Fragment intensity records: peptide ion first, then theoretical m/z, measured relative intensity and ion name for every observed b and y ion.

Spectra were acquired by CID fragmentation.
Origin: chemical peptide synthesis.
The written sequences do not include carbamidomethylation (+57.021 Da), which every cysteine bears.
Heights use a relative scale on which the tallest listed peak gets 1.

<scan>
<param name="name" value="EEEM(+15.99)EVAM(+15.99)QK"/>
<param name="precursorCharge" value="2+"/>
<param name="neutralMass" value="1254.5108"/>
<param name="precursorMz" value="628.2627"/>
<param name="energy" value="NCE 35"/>
<m_z>275.171 388.135 422.207 434.699 493.244 499.220 592.312 664.213 721.355 763.281 834.319 868.390 997.433 1109.413</m_z>
<relInt>0.09 0.05 0.45 0.05 1.00 0.09 0.44 0.04 0.15 0.15 0.07 0.09 0.04 0.04</relInt>
<label>"y2+" "b3+" "y3+" "y7++" "y4+" "y8++" "y5+" "b5+" "y6+" "b6+" "b7+" "y7+" "y8+" "b9+"</label>
</scan>

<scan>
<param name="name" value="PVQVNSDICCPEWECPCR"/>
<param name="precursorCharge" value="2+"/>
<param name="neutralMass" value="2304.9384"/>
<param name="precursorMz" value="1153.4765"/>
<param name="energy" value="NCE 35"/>
<m_z>325.187 424.255 432.202 538.298 592.233 625.330 647.244 721.276 727.259 740.357 783.801 841.315 853.441 907.355 941.852 991.387 1013.472 1036.397 1055.416 1104.950 1133.450 1173.503 1270.555 1293.481 1399.598 1453.512 1566.596 1585.677 1681.623 1714.720 1768.655 1874.751 1882.698 1981.766</m_z>
<relInt>0.04 0.04 0.15 0.06 0.52 0.03 0.04 0.29 0.02 0.21 0.02 0.02 0.17 0.41 0.03 0.03 0.17 0.11 0.10 0.03 1.00 0.07 0.01 0.56 0.23 0.82 0.49 0.15 0.25 0.22 0.25 0.13 0.22 0.15</relInt>
<label>"b3+" "b4+" "y3+" "b5+" "y4+" "b6+" "y9++" "y5+" "y10++" "b7+" "y11++" "y12++" "b8+" "y6+" "y14++" "y15++" "b9+" "y7+" "y16++" "y17++" "y8+" "b10+" "b11+" "y9+" "b12+" "y10+" "y11+" "b13+" "y12+" "b14+" "y13+" "b15+" "y14+" "y15+"</label>
</scan>

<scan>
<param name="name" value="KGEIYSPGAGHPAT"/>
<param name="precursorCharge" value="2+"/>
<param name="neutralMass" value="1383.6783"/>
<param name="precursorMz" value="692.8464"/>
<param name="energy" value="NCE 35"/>
<m_z>288.155 315.166 428.250 482.236 535.767 549.272 553.273 591.314 597.799 610.294 633.317 678.346 707.347 775.398 794.379 832.420 903.457 957.442 960.479 1070.526 1097.537 1199.569 1256.591</m_z>
<relInt>0.25 0.02 0.05 0.03 0.20 0.45 0.02 0.11 0.15 0.05 0.90 0.15 0.26 0.01 0.19 0.02 0.08 0.18 0.19 0.06 1.00 0.02 0.11</relInt>
<label>"y3+" "b3+" "b4+" "y5+" "y11++" "b11++" "y6+" "b5+" "b12++" "y7+" "b13++" "b6+" "y8+" "b7+" "y9+" "b8+" "b9+" "y10+" "b10+" "y11+" "b11+" "y12+" "y13+"</label>
</scan>